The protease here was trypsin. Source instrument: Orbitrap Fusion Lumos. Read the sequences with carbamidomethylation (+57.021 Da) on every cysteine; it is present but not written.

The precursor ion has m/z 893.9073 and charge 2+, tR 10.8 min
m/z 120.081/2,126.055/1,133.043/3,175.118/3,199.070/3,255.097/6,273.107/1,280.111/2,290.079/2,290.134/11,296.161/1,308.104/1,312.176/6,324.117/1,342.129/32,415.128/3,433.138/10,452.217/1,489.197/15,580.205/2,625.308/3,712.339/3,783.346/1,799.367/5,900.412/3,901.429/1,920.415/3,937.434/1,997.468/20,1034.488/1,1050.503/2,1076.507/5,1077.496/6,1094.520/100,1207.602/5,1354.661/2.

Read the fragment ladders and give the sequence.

For precursor m/z 893.9073 and charge 2+: neutral mass 1785.800 Da.

y series read C-terminus first; origin at water plus a proton (19.018):
y1 175.118: +156.100 = R
y2 312.176: +137.058 = H
y? 625.308: +313.132 = a gap (residues unknown)
y? 712.339: +87.031 = S
y? 799.367: +87.028 = S
y? 900.412: +101.045 = T
y? 997.468: +97.056 = P
y? 1094.520: +97.052 = P
y? 1207.602: +113.082 = L/I
y? 1354.661: +147.059 = F
Going from the last y ion to the whole peptide (MH+): 432.15 = a gap (residues unknown)

b series (read from the N-terminus; start 1.007, a proton):
b? 273.107: +272.100 = a gap (residues unknown)
b? 433.138: +160.031 = C(+57.02)
b? 580.205: +147.067 = F

From these steps alone: (272.100 Da)CFLPPTSS(313.132 Da)HR. I and L are not distinguished.

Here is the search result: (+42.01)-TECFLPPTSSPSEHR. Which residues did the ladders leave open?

(+42.01)-TE weighs 272.101, for the gap of 272.100.
PSE weighs 313.127, for the gap of 313.132.
The whole peptide comes to 1785.799 Da, against 1785.800 measured.

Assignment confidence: almost certain, 99%
Peaks accounted for: 1094.520 y10; 997.468 y9; 433.138 b3; 255.097 b2-18; 1077.496 y10-17; 312.176 y2; 1207.602 y11; 799.367 y7; 1076.507 y10-18; 133.043 immonium C(cam); 175.118 y1; 625.308 y5; 900.412 y8; 415.128 b3-18; 712.339 y6; 120.081 immonium F; 1354.661 y12; 290.079 EC internal; 580.205 b4; 280.111 CF-28 internal; 308.104 CF internal; 273.107 b2; 296.161 PPT internal